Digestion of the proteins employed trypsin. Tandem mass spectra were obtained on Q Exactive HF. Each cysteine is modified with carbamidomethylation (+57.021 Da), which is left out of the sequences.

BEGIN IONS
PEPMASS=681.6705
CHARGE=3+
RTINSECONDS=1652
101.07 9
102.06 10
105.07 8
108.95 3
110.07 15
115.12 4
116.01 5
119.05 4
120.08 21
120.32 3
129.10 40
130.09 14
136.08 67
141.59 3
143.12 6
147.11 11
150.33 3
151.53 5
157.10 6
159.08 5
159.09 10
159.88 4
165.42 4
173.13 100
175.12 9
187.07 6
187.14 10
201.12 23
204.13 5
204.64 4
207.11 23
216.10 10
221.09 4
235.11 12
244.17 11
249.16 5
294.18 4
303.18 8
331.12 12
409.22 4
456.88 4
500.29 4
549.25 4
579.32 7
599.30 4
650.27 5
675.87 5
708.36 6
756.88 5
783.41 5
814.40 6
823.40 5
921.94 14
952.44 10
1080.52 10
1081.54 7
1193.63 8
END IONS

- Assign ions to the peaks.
  173.13 a2, 136.08 imm. Y, 129.10 GV-CO internal, 207.11 AY-CO internal, 201.12 b2, 921.94 y16 2+, 235.11 AY internal, 331.12 SQD internal, 216.10 SQ internal, 1080.52 y9, 952.44 y8, 102.06 imm. E, 101.07 imm. Q, 175.12 y1, 1193.63 y10, 579.32 y5, 187.07 EG internal, 708.36 y6, 157.10 GV internal, 814.40 y14 2+, 159.08 EG-CO internal, 823.40 y7, 756.88 y13 2+, 409.22 y3, 221.09 YG internal

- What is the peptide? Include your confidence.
  * SISQDYGVLKEDEGIAYR	high, 99%

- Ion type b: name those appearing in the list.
  b2.